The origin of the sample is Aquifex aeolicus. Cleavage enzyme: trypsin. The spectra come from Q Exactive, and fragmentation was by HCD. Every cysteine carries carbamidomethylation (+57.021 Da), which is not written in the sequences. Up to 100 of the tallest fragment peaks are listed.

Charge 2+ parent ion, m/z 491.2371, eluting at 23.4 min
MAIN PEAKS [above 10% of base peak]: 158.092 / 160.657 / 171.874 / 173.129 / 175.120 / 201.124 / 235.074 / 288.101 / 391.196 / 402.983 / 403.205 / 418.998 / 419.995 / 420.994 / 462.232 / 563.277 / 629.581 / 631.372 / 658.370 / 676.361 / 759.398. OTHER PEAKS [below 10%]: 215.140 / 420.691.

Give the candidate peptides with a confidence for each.
ASM[Oxidation]LTASER (99%)

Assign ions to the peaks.
y1-NH3: 158.092
y1: 175.120
internal-LT: 215.140
internal-SM[Oxidation]: 235.074
b3-H2O: 288.101
y3: 391.196
y4: 462.232
y5: 563.277
y6: 676.361
y7-CH4SO: 759.398

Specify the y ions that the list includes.
y1, y3, y4, y5 and y6.

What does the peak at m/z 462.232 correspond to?
m/z 462.232 is identified as y4, representing the last 4 residues (ASER), charge 1+.

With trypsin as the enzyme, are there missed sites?
Count: 0.

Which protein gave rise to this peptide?
Probable inorganic carbon transporter subunit DabA (dabA, O67026), residues 791 to 799.